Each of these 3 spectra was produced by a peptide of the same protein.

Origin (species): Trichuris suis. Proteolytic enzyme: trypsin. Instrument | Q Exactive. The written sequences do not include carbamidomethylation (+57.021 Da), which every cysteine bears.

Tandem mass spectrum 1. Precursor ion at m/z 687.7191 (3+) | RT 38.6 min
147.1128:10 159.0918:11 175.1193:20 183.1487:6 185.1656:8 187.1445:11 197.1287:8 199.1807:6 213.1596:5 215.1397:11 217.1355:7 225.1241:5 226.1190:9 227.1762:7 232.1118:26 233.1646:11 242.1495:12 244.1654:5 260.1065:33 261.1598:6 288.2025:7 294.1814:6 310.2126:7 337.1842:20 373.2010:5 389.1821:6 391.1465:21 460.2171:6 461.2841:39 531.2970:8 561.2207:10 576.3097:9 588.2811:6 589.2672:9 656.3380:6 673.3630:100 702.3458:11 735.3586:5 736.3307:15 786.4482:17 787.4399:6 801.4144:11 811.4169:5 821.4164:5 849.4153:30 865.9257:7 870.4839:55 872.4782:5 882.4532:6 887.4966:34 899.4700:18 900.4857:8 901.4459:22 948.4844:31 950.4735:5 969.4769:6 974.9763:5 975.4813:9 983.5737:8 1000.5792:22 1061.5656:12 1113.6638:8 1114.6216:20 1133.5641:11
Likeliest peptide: FPQYAEIVILTLPDGTKR, 0.99
Interpreted peaks: 175.1193 -> y1, 461.2841 -> y4, 576.3097 -> y5, 673.3630 -> y6, 337.1842 -> y6++, 786.4482 -> y7, 887.4966 -> y8, 1000.5792 -> y9, 1113.6638 -> y10, 736.3307 -> b6, 849.4153 -> b7, 948.4844 -> b8, 1061.5656 -> b9, 656.3380 -> y6-NH3, 217.1355 -> a2, 821.4164 -> a7, 185.1656 -> int(IV-CO), 187.1445 -> int(LT-CO), 197.1287 -> int(LT-H2O), 199.1807 -> int(IL-CO), 213.1596 -> int(IV), 215.1397 -> int(LT), 226.1190 -> int(PQ), 227.1762 -> int(IL), 389.1821 -> int(PQY), 460.2171 -> int(PQYA), 702.3458 -> int(PQYAEI)

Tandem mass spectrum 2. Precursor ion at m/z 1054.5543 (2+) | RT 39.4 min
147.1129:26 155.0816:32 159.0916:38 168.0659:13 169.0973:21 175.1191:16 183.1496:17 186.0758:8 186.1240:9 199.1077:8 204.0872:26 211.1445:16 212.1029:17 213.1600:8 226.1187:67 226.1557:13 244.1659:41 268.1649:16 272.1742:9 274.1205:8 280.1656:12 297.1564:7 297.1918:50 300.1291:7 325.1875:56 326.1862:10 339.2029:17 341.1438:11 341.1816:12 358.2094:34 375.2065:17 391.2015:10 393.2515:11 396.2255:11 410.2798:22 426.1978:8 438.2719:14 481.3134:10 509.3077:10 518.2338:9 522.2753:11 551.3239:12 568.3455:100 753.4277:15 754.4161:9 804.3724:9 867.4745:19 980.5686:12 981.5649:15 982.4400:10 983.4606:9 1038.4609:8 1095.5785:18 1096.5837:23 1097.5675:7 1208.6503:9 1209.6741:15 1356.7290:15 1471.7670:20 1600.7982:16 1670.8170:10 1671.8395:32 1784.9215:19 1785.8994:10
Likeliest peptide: GPAVLAEDFLDINGQPINPK, 0.99
Interpreted peaks: 147.1129 -> y1, 244.1659 -> y2, 358.2094 -> y3, 568.3455 -> y5, 753.4277 -> y7, 867.4745 -> y8, 1095.5785 -> y10, 155.0816 -> b2, 226.1187 -> b3, 325.1875 -> b4, 438.2719 -> b5, 509.3077 -> b6, 226.1557 -> y2-H2O, 341.1816 -> y3-NH3, 551.3239 -> y5-NH3, 297.1918 -> a4, 410.2798 -> a5, 481.3134 -> a6, 169.0973 -> int(PA), 183.1496 -> int(PI-CO), 211.1445 -> int(PI), 212.1029 -> int(NP), 213.1600 -> int(VL), 268.1649 -> int(PAV), 300.1291 -> int(NGQ), 339.2029 -> int(QPI), 396.2255 -> int(GQPI), 1096.5837 -> y10 M+1

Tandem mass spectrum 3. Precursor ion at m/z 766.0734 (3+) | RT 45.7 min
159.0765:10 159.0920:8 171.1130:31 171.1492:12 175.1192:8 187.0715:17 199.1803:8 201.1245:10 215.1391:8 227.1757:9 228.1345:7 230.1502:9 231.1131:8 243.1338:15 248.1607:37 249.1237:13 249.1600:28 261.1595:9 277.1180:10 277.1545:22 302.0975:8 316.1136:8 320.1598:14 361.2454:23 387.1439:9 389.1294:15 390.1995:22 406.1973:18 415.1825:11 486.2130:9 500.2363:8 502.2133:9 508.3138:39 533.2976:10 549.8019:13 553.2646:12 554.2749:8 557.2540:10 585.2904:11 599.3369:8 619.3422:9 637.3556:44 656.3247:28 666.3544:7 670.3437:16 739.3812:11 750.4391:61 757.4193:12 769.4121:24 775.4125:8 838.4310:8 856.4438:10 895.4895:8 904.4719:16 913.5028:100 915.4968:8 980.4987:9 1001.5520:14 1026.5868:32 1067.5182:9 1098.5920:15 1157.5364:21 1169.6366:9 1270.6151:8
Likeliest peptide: AVVGEEALSADDLLYLEFLTK, 0.99
Interpreted peaks: 248.1607 -> y2, 361.2454 -> y3, 508.3138 -> y4, 637.3556 -> y5, 750.4391 -> y6, 913.5028 -> y7, 1026.5868 -> y8, 171.1130 -> b2, 585.2904 -> b6, 656.3247 -> b7, 769.4121 -> b8, 856.4438 -> b9, 1157.5364 -> b12, 1270.6151 -> b13, 230.1502 -> y2-H2O, 619.3422 -> y5-H2O, 895.4895 -> y7-H2O, 838.4310 -> b9-H2O, 159.0765 -> int(SA), 187.0715 -> int(GE), 199.1803 -> int(LL-CO), 201.1245 -> int(LS), 215.1391 -> int(LT), 227.1757 -> int(LL), 243.1338 -> int(LE), 249.1237 -> int(EF-CO), 249.1600 -> int(LY-CO), 261.1595 -> int(FL), 277.1180 -> int(EF), 277.1545 -> int(LY), 302.0975 -> int(ADD), 316.1136 -> int(GEE), 389.1294 -> int(SADD), 390.1995 -> int(LEF), 406.1973 -> int(YLE), 415.1825 -> int(VGEE), 553.2646 -> int(YLEF)

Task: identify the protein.
Vacuolar proton pump subunit B (M513_09883, A0A085N7Z9).

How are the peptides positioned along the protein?
FPQYAEIVILTLPDGTKR (121-138), GPAVLAEDFLDINGQPINPK (198-217), AVVGEEALSADDLLYLEFLTK (493-513).

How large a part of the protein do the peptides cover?
59 of the 575 residues, or 10%.